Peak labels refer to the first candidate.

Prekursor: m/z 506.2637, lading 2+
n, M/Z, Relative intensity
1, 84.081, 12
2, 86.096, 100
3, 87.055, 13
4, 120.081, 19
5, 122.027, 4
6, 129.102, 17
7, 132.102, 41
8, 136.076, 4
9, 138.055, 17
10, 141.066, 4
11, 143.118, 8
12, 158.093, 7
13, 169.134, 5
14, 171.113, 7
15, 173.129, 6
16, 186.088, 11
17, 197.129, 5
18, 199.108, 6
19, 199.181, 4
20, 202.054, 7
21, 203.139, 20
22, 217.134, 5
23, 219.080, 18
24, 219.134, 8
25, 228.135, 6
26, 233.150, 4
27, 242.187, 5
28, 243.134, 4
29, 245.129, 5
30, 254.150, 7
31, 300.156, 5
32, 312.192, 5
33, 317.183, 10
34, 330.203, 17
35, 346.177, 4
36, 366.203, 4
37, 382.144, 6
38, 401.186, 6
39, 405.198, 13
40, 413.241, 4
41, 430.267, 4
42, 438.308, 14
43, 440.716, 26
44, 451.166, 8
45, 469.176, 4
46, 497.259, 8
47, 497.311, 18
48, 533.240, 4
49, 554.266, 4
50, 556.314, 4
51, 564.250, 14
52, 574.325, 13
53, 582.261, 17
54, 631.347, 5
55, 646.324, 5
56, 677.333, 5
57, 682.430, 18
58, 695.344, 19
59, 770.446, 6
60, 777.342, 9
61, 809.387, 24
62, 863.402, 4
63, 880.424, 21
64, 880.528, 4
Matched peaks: 86.10 is immonium L/I, 132.10 is y1, 809.39 is b7, 880.42 is b8, 203.14 is y2, 695.34 is b6, 219.08 is b2, 582.26 is b5, 564.25 is b5-H2O, 87.06 is immonium N, 186.09 is internal NA, 317.18 is y3, 497.26 is parent-H2O 2+, 451.17 is b4-H2O, 158.09 is internal NA-CO, 382.14 is b3, 228.14 is internal IN, 300.16 is y3-NH3, 677.33 is b6-H2O, 631.35 is b6-CH4SO, 136.08 is immonium Y, 469.18 is b4, 863.40 is b8-NH3, 554.27 is a5, 430.27 is y4, 413.24 is y4-NH3
Leading candidate: AM[+15.9949]YSLINAL
P(correct): 99%
Bonds covered: 7 of 8; Source protein: Protein TALPID3 (KIAA0586, Q9BVV6); Species: Homo sapiens; Precursor neutral mass: 1010.513 Da; Residues whose order the peaks leave open: A1-M2

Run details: The sample material stems from Homo sapiens. Protease digestion: not performed. The instrument was Orbitrap Fusion, and the fragmentation method was HCD.